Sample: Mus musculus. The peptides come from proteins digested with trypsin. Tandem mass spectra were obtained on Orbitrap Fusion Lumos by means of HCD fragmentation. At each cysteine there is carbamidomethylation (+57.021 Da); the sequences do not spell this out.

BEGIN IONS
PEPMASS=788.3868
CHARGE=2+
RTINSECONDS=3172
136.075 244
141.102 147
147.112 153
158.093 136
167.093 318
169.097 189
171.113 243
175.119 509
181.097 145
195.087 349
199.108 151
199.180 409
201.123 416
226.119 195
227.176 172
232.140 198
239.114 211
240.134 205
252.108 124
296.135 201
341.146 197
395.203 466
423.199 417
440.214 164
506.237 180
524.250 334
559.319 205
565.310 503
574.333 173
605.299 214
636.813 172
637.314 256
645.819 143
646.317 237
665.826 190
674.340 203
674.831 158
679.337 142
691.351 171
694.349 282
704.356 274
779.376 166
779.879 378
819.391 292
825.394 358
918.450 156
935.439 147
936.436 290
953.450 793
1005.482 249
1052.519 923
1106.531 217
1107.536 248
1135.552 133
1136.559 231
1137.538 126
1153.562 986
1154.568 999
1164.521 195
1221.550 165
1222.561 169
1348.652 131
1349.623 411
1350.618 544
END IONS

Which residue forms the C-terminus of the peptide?
Arginine, symbol R.

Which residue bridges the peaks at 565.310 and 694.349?
The observed gap, 129.039, agrees with the residue mass of glutamate (E), 129.043.

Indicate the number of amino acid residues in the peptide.
It contains 14 residues.

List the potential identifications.
DLGHTVQMEGYLGR
P(correct): 99%

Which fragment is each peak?
immonium Y 136.075
y1-NH3 158.093
int(GH-CO) 167.093
int(LG) 171.113
y1 175.119
int(GH) 195.087
a2 201.123
y2 232.140
int(HT) 239.114
int(GHT) 296.135
a4 395.203
b4 423.199
b9²⁺ 506.237
b5 524.250
y5 565.310
b6-H2O 605.299
y11-H2O²⁺ 636.813
y11-NH3²⁺ 637.314
y11²⁺ 645.819
y12-NH3²⁺ 665.826
y12²⁺ 674.340
y6 694.349
prec-H2O²⁺ 779.376
prec-NH3²⁺ 779.879
y7 825.394
y8-H2O 935.439
y8-NH3 936.436
y8 953.450
y9 1052.519
y10-H2O 1135.552
y10-NH3 1136.559
y10 1153.562
y10+i 1154.568
Likely interfering peptide: ILGADTSVDLEETGR (2+, m/z 788.40): b2 227.176, y6 704.356, y7 819.391, y8 918.450, y9 1005.482, y10 1106.531, y13 1349.623